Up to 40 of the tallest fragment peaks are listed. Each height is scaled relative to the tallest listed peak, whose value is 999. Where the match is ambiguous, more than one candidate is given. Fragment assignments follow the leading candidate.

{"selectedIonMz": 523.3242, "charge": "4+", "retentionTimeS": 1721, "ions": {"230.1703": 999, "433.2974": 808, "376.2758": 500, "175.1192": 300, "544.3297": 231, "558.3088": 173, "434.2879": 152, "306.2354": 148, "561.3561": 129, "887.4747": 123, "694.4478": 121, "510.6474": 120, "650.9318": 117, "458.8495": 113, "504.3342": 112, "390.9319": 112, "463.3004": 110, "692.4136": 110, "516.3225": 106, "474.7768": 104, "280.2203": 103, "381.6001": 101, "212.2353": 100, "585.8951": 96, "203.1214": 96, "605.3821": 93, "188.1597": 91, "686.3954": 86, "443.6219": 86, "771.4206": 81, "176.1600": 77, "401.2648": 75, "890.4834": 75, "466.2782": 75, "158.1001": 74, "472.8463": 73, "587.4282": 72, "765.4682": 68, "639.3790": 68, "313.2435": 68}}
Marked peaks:
376.28  y(1) +K[+229.1629]
433.30  y(2) +G
561.36  y(3) +Q
587.43  b(1) +[+229.1629]-K[+229.1629]
472.85  b(2)^2+ +K[+229.1629]
585.90  b(4)^2+ +PE
390.93  b(4)^3+
443.62  b(6)^3+ +GT
765.47  b(8)^2+ +SN
510.65  b(8)^3+
544.33  y(3)-NH3
230.17  intact tag
Potential peptides:
- [+229.1629]-K[+229.1629]K[+229.1629]PEGTSNQGK[+229.1629], probability 99%
Modified residues: a TMT 6/10/11-plex tag on the N-terminus, a TMT 6/10/11-plex tag on K1, a TMT 6/10/11-plex tag on K2 and a TMT 6/10/11-plex tag on K11
Molecular formula: C80[13C]16H164N20[15N]4O26
Theoretical neutral mass: 2089.2667 Da
Backbone bonds with an ion: 7 of 10
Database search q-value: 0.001
Source protein: Ribosome-binding protein 1 (Rrbp1, Q99PL5)
Species: Mus musculus
Peptide ends: one end was not made by the enzyme
Residues whose order the peaks leave open: P3-E4, G5-T6, S7-N8

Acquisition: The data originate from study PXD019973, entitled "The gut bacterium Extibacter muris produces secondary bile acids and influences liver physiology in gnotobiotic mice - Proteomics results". The specimen is from Mus musculus. Enzyme used for proteolysis: trypsin. What were the spectra measured on? Q Exactive HF.